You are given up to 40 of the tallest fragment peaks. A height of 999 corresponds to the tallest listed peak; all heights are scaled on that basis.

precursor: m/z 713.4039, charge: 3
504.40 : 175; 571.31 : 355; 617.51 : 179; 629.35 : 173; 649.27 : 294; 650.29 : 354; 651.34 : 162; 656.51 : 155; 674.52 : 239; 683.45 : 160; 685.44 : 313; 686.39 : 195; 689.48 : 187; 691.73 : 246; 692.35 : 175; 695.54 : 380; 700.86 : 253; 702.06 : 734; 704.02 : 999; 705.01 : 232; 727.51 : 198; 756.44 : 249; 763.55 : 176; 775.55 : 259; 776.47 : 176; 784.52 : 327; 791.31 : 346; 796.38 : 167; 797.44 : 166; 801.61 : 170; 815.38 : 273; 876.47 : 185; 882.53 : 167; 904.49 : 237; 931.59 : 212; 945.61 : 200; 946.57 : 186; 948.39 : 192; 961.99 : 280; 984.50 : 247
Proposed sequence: KLSLGITDVGIGNNANPVSLR (strong, 90%)
Mods: none; Calculated monoisotopic mass: 2137.1855 Da; Precursor mass error: +2.0 ppm; Backbone bonds with an ion: 5 of 20; Source protein: Receptor-type tyrosine-protein phosphatase N2 (A0A8W8MCP9); Protein positions: 549-569; Taxon: Magallana gigas; Measured neutral mass: 2137.190 Da; Residues the ladder does not order: K1-G12, P17-V18, S19-R21
Explained peaks: 571.31 = y5, 685.44 = y6, 692.35 = b14++, 727.51 = b15++, 756.44 = y7, 775.55 = b16-H2O++, 784.52 = b16++, 882.53 = b18++, 984.50 = y9

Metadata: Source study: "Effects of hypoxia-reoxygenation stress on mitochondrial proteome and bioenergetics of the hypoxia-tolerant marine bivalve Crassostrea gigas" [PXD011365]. Sampled organism(s): Magallana gigas. The digesting enzyme was trypsin. Fragments were measured at unit resolution, so match them within 0.5 m/z.